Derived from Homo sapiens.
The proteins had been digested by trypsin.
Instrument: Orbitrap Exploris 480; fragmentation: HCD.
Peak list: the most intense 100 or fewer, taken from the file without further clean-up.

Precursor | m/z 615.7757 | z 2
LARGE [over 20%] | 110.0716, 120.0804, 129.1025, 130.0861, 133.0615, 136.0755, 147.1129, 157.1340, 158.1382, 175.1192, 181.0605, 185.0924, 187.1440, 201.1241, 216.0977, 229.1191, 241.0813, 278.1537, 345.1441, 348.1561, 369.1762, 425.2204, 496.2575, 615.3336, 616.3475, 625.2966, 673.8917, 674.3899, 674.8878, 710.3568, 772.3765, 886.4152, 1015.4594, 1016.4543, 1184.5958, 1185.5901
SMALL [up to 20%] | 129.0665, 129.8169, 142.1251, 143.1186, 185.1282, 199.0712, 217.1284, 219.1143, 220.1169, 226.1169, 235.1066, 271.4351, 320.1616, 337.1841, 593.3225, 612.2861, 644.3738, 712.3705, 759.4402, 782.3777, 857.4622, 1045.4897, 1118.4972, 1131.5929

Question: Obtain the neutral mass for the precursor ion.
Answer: 1229.537 Da; that is (m/z − 1.00728) times 2.

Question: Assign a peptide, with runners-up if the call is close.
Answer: SQENFEAFMK
Confidence: near certain, 99%

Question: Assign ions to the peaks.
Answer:
b2	216.0977
y1-H2O	129.1025
y8	1015.4594
imm(F)	120.0804
y1	147.1129
y4	496.2575
y3	425.2204
y2	278.1537
y8 13C	1016.4543
y1-NH3	130.0861
y7	886.4152
FEA internal	348.1561
y6	772.3765
y5	625.2966
b3	345.1441
b2-NH3	199.0712

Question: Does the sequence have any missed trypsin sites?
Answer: No.

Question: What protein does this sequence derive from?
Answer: Fatty acid-binding protein, liver (FABP1, P07148), residues 11 to 20.

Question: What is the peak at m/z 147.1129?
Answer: The ion at m/z 147.1129 is y1, corresponding to the last residue (K), charge 1+.

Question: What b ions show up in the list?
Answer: b2 and b3.